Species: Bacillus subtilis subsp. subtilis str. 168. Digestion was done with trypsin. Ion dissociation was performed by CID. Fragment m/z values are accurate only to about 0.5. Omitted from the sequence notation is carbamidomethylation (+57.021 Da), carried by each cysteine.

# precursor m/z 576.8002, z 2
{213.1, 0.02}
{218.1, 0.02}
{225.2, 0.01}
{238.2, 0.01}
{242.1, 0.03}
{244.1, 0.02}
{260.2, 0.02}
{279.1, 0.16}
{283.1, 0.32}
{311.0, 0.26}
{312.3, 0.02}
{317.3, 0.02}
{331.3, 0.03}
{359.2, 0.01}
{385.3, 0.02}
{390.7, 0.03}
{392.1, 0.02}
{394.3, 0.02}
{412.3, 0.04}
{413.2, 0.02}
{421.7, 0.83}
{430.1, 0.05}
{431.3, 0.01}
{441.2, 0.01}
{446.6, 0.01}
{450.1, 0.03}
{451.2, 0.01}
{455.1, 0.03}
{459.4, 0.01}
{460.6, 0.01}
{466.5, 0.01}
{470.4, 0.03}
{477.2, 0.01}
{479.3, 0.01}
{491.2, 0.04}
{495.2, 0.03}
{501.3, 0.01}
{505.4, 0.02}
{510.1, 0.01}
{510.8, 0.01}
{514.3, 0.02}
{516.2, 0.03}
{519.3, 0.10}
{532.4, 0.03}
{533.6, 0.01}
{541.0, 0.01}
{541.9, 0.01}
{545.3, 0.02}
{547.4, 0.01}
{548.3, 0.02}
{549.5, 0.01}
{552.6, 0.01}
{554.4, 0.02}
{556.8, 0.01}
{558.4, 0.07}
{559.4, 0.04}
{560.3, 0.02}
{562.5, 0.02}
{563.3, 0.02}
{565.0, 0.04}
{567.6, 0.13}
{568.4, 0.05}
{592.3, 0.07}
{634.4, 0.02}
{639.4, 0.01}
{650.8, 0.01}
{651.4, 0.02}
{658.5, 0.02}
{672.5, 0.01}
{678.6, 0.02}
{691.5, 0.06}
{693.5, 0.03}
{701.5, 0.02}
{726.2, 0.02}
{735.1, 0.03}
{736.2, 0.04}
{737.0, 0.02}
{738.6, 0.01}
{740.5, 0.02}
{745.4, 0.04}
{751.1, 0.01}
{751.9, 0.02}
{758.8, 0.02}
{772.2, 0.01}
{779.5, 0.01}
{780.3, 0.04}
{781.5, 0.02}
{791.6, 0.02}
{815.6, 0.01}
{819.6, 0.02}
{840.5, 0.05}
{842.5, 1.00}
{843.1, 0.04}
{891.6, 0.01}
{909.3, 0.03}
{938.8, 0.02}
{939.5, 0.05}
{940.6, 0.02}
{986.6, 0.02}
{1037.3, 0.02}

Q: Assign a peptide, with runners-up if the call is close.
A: YFPSIDSVPK
How sure: 0.99

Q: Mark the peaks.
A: 244.1: y2, 283.1: a2, 311.0: b2, 412.3: y4-18, 421.7: y8^2, 430.1: y4, 431.3: y4 iso1, 495.2: b4, 545.3: y5, 567.6: parent-18^2, 745.4: y7, 842.5: y8, 909.3: b8

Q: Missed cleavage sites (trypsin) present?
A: None.

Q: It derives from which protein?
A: Glucosamine-6-phosphate deaminase 1 (nagB, O35000), residues 168 to 177.